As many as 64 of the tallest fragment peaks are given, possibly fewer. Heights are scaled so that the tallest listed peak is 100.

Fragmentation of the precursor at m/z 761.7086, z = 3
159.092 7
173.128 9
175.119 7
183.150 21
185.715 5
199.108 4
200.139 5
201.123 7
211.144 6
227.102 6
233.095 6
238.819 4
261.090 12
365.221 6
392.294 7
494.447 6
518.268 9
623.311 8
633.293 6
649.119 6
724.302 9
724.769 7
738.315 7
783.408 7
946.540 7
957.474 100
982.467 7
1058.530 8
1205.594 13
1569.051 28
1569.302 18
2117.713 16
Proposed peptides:
1) MELSNYLNIFTPINDQQSR 0.90
Modified residues: none; Chemical formula: C99H155N27O33S; Calculated mass: 2282.1001 Da; Error: +1.7 ppm; Intensity explained: 57%; Bonds covered: 8 of 18; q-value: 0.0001; From protein: PDZ domain-containing protein (A0A5K4F910); Residues: 954-972; Organism: Schistosoma mansoni; Neutral mass: 2282.104 Da
Peak labels: y8+ 957.474 | internal PI-CO 183.150 | y10+ 1205.594 | b2+ 261.090 | internal LS-CO 173.128 | y4+ 518.268 | y9+ 1058.530 | b6+ 738.315 | internal LS 201.123 | y1+ 175.119 | y5+ 633.293 | a2+ 233.095 | internal PI 211.144 | internal TP 199.108

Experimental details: Taxon: Schistosoma mansoni. Sample conditions: material: esophageal fragment; time: adult, 45 days after mouse infection. Protein cleavage by trypsin.